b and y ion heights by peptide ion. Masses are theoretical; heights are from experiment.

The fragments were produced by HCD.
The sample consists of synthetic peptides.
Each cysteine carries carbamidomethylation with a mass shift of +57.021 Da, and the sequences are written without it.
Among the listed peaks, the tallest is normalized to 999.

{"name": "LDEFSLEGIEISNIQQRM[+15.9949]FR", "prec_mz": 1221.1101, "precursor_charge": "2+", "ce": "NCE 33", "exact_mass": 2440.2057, "peaks": [[1107.055, 999, "y18^2+"], [804.420, 749, "y13^2+"], [175.119, 333, "y1"], [358.161, 250, "b3"], [654.846, 250, "y10^2+"], [1042.533, 250, "y17^2+"], [229.118, 166, "b2"], [322.187, 166, "y2"], [592.261, 166, "b5"], [891.409, 166, "b8"], [505.229, 83, "b4"], [834.388, 83, "b7"], [1004.494, 83, "b9"], [1133.536, 83, "b10"]]}

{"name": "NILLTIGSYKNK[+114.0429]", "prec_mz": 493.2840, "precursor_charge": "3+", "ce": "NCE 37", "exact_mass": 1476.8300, "peaks": [[810.410, 999, "y6"], [503.294, 500, "y3"], [228.134, 460, "b2"], [261.156, 310, "y1"], [341.218, 290, "b3"], [753.389, 280, "y5"], [666.357, 240, "y4"], [923.495, 230, "y7"], [1024.542, 220, "y8"], [454.302, 50, "b4"], [609.348, 50, "b11^2+"], [462.251, 40, "y7^2+"], [555.350, 40, "b5"], [1137.626, 30, "y9"], [188.103, 20, "y2^2+"]]}

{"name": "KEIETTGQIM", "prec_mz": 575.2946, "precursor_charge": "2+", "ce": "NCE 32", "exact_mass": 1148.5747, "peaks": [[887.447, 999, "b8"], [150.058, 599, "y1"], [263.142, 370, "y2"], [702.367, 240, "b6"], [759.388, 190, "b7"], [500.271, 130, "b4"], [601.319, 130, "b5"], [1000.531, 120, "b9"], [371.229, 90, "b3"]]}

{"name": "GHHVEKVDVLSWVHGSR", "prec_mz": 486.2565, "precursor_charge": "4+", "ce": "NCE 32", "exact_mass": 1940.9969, "peaks": [[456.231, 999, "y4"], [195.088, 669, "b2"], [319.172, 539, "y3"], [828.411, 519, "y7"], [228.619, 460, "y4^2+"], [555.300, 400, "y5"], [471.251, 280, "y8^2+"], [414.709, 260, "y7^2+"], [578.299, 240, "y10^2+"], [741.379, 240, "y6"], [583.313, 220, "y15^3+"], [332.147, 180, "b3"], [560.258, 180, "b5"], [941.495, 170, "y8"], [278.154, 120, "y5^2+"], [431.215, 120, "b4"], [520.785, 120, "y9^2+"], [688.353, 110, "b6"], [175.119, 100, "y1"], [344.680, 90, "b6^2+"], [451.728, 90, "b8^2+"], [371.193, 80, "y6^2+"], [627.833, 80, "y11^2+"], [394.214, 70, "b7^2+"], [601.320, 70, "b11^2+"], [756.402, 70, "y13^2+"], [262.151, 50, "y2"], [691.881, 50, "y12^2+"], [461.589, 20, "y12^3+"], [537.626, 20, "y14^3+"], [787.421, 20, "b7"], [902.448, 20, "b8"], [1040.564, 20, "y9"], [1155.591, 20, "y10"], [501.262, 10, "b9^2+"]]}

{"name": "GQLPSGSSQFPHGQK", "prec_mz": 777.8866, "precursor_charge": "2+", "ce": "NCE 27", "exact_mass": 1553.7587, "peaks": [[628.805, 999, "y12^2+"], [1256.602, 509, "y12"], [186.087, 420, "b2"], [685.347, 270, "y13^2+"], [566.305, 130, "y5"], [299.171, 120, "b3"], [1072.517, 60, "y10"], [1159.549, 60, "y11"], [928.464, 50, "y8"], [332.193, 40, "y3"], [713.373, 40, "y6"], [989.469, 30, "b10"], [1015.496, 30, "y9"], [1369.686, 30, "y13"], [147.113, 20, "y1"], [469.252, 20, "y4"], [536.762, 20, "y10^2+"], [580.278, 20, "y11^2+"], [627.310, 20, "b7"], [841.432, 10, "y7"], [1223.580, 10, "b12"]]}

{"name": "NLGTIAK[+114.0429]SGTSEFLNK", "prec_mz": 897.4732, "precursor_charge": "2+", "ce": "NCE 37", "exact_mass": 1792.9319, "peaks": [[228.134, 999, "b2"], [982.484, 859, "y9"], [261.156, 749, "y2"], [1295.659, 420, "y11"], [895.452, 390, "y8"], [386.203, 350, "b4"], [1224.622, 320, "y10"], [285.156, 300, "b3"], [521.308, 300, "y4"], [374.240, 200, "y3"], [147.113, 160, "y1"], [737.383, 160, "y6"], [838.430, 150, "y7"], [650.351, 110, "y5"], [1408.743, 90, "y12"]]}

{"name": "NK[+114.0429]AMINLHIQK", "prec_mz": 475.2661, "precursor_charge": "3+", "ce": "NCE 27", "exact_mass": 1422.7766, "peaks": [[534.305, 999, "y9^2+"], [752.441, 440, "y6"], [498.787, 350, "y8^2+"], [525.314, 340, "y4"], [357.188, 330, "b2"], [147.113, 290, "y1"], [655.374, 290, "y10^2+"], [865.525, 220, "y7"], [433.266, 180, "y7^2+"], [638.398, 170, "y5"], [388.255, 160, "y3"], [672.350, 130, "b5"], [428.225, 110, "b3"], [559.266, 110, "b4"], [639.343, 110, "b10^2+"], [263.161, 100, "y4^2+"], [376.724, 100, "y6^2+"], [275.171, 90, "y2"], [899.477, 80, "b7"], [518.771, 70, "b8^2+"], [996.566, 50, "y8"], [575.313, 40, "b9^2+"]]}

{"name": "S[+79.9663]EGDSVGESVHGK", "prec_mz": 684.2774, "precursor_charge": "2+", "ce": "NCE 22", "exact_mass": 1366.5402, "peaks": [[713.358, 999, "y7"], [536.257, 430, "y11^2+"], [899.458, 420, "y9"], [204.134, 280, "y2"], [812.426, 250, "y8"], [341.193, 240, "y3"], [527.294, 240, "y5"], [600.778, 230, "y12^2+"], [1164.421, 190, "b11"], [1014.485, 140, "y10"], [1071.506, 140, "y11"], [469.097, 130, "b4"], [656.336, 130, "y6"], [297.048, 90, "b2"], [507.746, 80, "y10^2+"], [556.129, 60, "b5"], [440.262, 50, "y4"], [655.197, 50, "b6"], [354.070, 40, "b3"], [450.233, 30, "y9^2+"]]}

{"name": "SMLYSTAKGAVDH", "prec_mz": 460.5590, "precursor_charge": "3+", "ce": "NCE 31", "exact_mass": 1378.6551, "peaks": [[156.077, 999, "y1"], [524.757, 669, "y10^2+"], [581.299, 639, "y11^2+"], [443.225, 420, "y9^2+"], [219.080, 350, "b2"], [885.442, 350, "y9"], [498.231, 340, "y5"], [271.104, 200, "y2"], [626.326, 160, "y6"], [697.363, 120, "y7"], [399.709, 110, "y8^2+"], [798.410, 110, "y8"], [332.164, 50, "b3"], [313.666, 40, "y6^2+"], [349.185, 40, "y7^2+"], [370.172, 40, "y3"], [441.209, 40, "y4"], [646.819, 40, "y12^2+"], [1048.506, 40, "y10"]]}

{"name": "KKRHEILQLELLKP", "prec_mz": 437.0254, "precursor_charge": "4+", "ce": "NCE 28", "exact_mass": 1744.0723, "peaks": [[517.317, 999, "b8^2+"], [573.859, 500, "b9^2+"], [129.102, 440, "b2^2+"], [453.288, 340, "b7^2+"], [470.334, 220, "y4"], [638.380, 190, "b10^2+"], [244.166, 150, "y2"], [345.214, 100, "b8^3+"], [599.376, 100, "y5"], [396.746, 80, "b6^2+"], [357.250, 70, "y3"], [116.071, 60, "y1"], [235.670, 40, "y4^2+"], [302.527, 30, "b7^3+"], [694.922, 30, "b11^2+"], [712.460, 20, "y6"], [425.923, 10, "b10^3+"], [751.464, 10, "b12^2+"]]}

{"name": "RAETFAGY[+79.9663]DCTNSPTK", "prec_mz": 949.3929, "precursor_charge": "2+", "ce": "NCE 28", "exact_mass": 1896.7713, "peaks": [[345.213, 999, "y3"], [1091.419, 509, "b9"], [807.367, 470, "y7"], [432.245, 350, "y4"], [676.341, 350, "b6"], [1553.573, 350, "b13"], [1222.445, 290, "y10"], [1466.541, 250, "b12"], [605.304, 230, "b5"], [357.188, 150, "b3"], [777.290, 140, "b13^2+"], [1293.482, 140, "y11"], [976.392, 120, "b8"], [147.113, 100, "y1"], [228.146, 100, "b2"], [248.160, 80, "y2"]]}

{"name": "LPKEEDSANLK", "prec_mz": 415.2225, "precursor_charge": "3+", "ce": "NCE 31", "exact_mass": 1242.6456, "peaks": [[565.788, 999, "y10^2+"], [905.421, 490, "y8"], [517.262, 460, "y9^2+"], [147.113, 210, "y1"], [532.309, 210, "y5"], [776.378, 170, "y7"], [647.336, 120, "y6"], [445.277, 110, "y4"], [260.197, 100, "y2"], [374.240, 100, "y3"], [1033.516, 100, "y9"], [984.463, 50, "b9"], [211.144, 20, "b2"], [266.658, 20, "y5^2+"], [799.383, 20, "b7"]]}

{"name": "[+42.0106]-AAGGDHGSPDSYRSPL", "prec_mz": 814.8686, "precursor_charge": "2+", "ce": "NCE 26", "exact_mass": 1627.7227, "peaks": [[758.345, 999, "y15^2+"], [934.463, 939, "y8"], [1078.516, 829, "y10"], [695.274, 709, "b8"], [608.291, 689, "y11^2+"], [722.383, 599, "y6"], [551.221, 579, "b6"], [722.826, 440, "y14^2+"], [657.279, 410, "b13^2+"], [700.795, 390, "b14^2+"], [907.354, 380, "b10"], [1021.495, 330, "y9"], [229.155, 230, "y2"], [749.321, 160, "b15^2+"], [694.315, 140, "y13^2+"], [1215.575, 120, "y11"], [472.288, 110, "y4"], [665.805, 110, "y12^2+"], [635.351, 100, "y5"], [185.092, 80, "b2"], [242.114, 80, "b3"], [316.187, 80, "y3"], [837.410, 50, "y7"], [994.386, 50, "b11"], [1157.449, 40, "b12"], [1313.551, 40, "b13"], [299.135, 30, "b4"], [1400.583, 30, "b14"], [1444.645, 30, "y14"], [1330.602, 20, "y12"]]}

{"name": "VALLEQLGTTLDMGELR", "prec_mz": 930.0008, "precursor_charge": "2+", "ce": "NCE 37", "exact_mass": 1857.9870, "peaks": [[1092.535, 999, "y10"], [605.308, 859, "y5"], [284.197, 589, "b3"], [171.113, 470, "b2"], [1205.620, 410, "y11"], [288.203, 340, "y2"], [1462.721, 280, "y13"], [175.119, 260, "y1"], [1333.678, 260, "y12"], [720.334, 230, "y6"], [934.466, 210, "y8"], [1035.514, 160, "y9"], [833.419, 120, "y7"], [474.267, 110, "y4"], [1575.805, 70, "y14"], [526.324, 60, "b5"], [397.281, 50, "b4"], [654.382, 40, "b6"]]}